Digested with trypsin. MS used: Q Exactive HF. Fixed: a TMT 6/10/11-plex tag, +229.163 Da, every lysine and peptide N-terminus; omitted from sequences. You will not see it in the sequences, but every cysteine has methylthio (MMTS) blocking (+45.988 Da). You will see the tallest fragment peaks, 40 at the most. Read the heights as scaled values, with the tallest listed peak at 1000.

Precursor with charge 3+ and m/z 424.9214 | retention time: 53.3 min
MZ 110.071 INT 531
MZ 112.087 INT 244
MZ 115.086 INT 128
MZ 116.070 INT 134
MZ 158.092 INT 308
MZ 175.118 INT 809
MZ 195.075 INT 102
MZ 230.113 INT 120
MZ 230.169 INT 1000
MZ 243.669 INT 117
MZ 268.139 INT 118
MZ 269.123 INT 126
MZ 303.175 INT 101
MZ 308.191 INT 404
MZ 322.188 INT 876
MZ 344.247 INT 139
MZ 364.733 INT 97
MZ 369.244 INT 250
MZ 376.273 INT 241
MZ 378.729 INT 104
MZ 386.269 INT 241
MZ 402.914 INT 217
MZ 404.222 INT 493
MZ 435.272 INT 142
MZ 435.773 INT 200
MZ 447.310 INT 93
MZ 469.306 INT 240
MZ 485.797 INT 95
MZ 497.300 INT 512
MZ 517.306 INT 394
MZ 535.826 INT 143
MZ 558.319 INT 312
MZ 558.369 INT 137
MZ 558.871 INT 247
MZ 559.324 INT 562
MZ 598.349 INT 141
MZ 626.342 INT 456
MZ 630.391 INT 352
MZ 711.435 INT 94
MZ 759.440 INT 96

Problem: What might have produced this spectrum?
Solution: RQELLTQR (confidence 0.99)

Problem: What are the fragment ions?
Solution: y1 = 175.118, y2 = 303.175, y3 = 404.222, y4 = 517.306, y5 = 630.391, y6 = 759.440, b1 = 386.269, b3++ = 322.188, b4++ = 378.729, b5++ = 435.272, b6++ = 485.797, y1-NH3 = 158.092, b2-NH3 = 497.300, b3-NH3 = 626.342, internal TQ = 230.113, imm(R-NH3) = 112.087, tag ion = 230.169

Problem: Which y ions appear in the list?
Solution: y1, y2, y3, y4, y5 and y6.